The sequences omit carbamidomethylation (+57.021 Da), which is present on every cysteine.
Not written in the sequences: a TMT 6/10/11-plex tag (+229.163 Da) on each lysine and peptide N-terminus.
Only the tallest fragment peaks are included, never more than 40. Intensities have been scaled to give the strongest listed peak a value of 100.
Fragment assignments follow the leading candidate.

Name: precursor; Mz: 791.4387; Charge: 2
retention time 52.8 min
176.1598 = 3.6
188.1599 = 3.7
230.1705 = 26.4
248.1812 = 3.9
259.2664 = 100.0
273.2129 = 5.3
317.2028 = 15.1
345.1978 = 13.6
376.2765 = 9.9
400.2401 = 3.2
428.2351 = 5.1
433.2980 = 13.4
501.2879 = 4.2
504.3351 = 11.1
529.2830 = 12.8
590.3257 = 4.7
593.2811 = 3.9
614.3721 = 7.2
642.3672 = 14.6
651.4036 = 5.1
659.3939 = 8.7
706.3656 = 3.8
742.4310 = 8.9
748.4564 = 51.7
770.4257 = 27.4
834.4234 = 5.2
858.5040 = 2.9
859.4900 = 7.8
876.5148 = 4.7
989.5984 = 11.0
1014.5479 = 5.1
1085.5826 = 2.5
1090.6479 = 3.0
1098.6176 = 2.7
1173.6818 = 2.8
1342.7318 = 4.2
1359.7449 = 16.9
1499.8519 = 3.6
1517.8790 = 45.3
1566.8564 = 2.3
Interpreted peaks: 230.17: whole tag; 317.20: a1; 345.20: b1; 376.28: y1; 428.24: b2-CH4SO; 433.30: y2; 504.34: y3; 529.28: b3-CH4SO; 593.28: b3; 642.37: b4-CH4SO; 651.40: y4; 706.37: b4; 748.46: y5; 770.43: b5-CH4SO; 834.42: b5; 859.49: y6-NH3; 876.51: y6; 989.60: y7; 1014.55: b7-CH4SO; 1085.58: b8-CH4SO; 1090.65: y8; 1173.68: y9-CH4SO
What it could be: {"DM[Oxidation]TLQPFAGK": "99%"}
Chemical formula: C65[13C]8H118N14[15N]2O20S; Intensity explained: 53%; Cleavages seen: 9 of 9; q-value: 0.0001; Stretches of unproven order: none

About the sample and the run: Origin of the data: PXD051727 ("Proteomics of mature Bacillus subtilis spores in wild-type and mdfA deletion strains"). Sample: Bacillus subtilis PY79. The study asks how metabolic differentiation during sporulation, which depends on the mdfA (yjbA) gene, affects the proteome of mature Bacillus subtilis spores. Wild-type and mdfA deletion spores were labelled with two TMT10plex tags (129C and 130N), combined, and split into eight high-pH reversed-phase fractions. Recorded for this sample: strain: PY79; material: mature spores; extract: high pH reversed-phase peptide fraction; fraction: 5. Protease for the digest: trypsin. Measurements were performed with Orbitrap Fusion as the instrument.